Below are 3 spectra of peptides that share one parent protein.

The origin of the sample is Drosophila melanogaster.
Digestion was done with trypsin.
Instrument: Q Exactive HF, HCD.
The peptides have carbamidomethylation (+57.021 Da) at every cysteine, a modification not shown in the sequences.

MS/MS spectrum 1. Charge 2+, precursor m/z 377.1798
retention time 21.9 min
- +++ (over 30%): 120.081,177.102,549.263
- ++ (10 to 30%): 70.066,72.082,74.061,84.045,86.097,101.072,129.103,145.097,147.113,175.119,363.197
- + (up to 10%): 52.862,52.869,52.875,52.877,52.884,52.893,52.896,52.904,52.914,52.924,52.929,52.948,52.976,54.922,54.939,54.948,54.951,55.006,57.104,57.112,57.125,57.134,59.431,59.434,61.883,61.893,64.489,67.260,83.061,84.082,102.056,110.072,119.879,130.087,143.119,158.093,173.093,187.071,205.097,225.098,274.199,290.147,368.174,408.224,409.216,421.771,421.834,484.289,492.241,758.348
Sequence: GFGETSR
Reliability: fairly high
Fragment ions:
* 74.061 = imm T
* 84.045 = imm E-H2O
* 102.056 = imm E
* 120.081 = imm F
* 158.093 = y1-NH3
* 175.119 = y1
* 177.102 = a2
* 187.071 = internal GE
* 205.097 = b2
* 363.197 = y3
* 368.174 = prec-H2O++
* 492.241 = y4
* 549.263 = y5

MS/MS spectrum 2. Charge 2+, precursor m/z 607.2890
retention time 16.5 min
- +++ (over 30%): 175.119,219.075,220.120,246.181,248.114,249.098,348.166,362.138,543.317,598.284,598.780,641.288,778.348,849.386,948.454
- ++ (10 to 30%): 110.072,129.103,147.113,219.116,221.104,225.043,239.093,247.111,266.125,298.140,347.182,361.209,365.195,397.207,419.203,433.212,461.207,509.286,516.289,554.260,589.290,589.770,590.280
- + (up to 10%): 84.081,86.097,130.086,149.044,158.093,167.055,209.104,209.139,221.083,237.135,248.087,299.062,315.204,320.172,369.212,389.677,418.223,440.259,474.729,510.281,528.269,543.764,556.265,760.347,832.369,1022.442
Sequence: QHVAHSSYER
Reliability: high
Fragment ions:
* 110.072 = imm H
* 158.093 = y1-NH3
* 175.119 = y1
* 209.104 = internal AH
* 209.139 = internal HV-CO
* 237.135 = internal HV
* 248.114 = b2-H2O
* 249.098 = b2-NH3
* 266.125 = b2
* 347.182 = b3-H2O
* 348.166 = b3-NH3
* 365.195 = b3
* 389.677 = y6++
* 418.223 = b4-H2O
* 419.203 = b4-NH3
* 474.729 = y8++
* 554.260 = y4
* 556.265 = b5-NH3
* 598.284 = prec-H2O++
* 598.780 = prec-NH3++
* 641.288 = y5
* 778.348 = y6
* 849.386 = y7
* 948.454 = y8
* 1022.442 = b9-NH3

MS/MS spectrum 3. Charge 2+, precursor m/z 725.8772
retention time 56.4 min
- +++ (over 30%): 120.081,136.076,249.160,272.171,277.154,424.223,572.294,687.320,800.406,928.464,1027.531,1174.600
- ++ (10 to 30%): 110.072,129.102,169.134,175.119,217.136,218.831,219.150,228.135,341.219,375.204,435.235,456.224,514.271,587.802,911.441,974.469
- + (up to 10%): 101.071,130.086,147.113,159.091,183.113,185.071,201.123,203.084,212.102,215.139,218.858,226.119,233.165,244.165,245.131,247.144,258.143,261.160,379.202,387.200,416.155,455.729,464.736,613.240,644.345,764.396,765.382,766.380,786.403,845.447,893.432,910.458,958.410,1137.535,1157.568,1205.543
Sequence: YLFVQLDHYPR
Reliability: high
Fragment ions:
* 101.071 = imm Q
* 110.072 = imm H
* 120.081 = imm F
* 136.076 = imm Y
* 175.119 = y1
* 219.150 = internal FV-CO
* 228.135 = internal VQ
* 233.165 = internal LF-CO
* 247.144 = internal FV
* 249.160 = a2
* 261.160 = internal LF
* 272.171 = y2
* 277.154 = b2
* 341.219 = internal VQL
* 375.204 = internal FVQ
* 416.155 = internal DHY
* 424.223 = b3
* 435.235 = y3
* 455.729 = y7-H2O++
* 456.224 = y7-NH3++
* 464.736 = y7++
* 514.271 = y8++
* 572.294 = y4
* 587.802 = y9++
* 644.345 = y10++
* 687.320 = y5
* 800.406 = y6
* 910.458 = y7-H2O
* 911.441 = y7-NH3
* 928.464 = y7
* 1027.531 = y8
* 1157.568 = y9-NH3
* 1174.600 = y9

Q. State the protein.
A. Mitochondrial import inner membrane translocase subunit Tim21 (Dmel\CG7382, Q9VMR0).

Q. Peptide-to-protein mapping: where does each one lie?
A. GFGETSR (133-139), QHVAHSSYER (144-153), YLFVQLDHYPR (190-200).

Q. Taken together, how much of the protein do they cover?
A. 28 of its 236 residues (12%).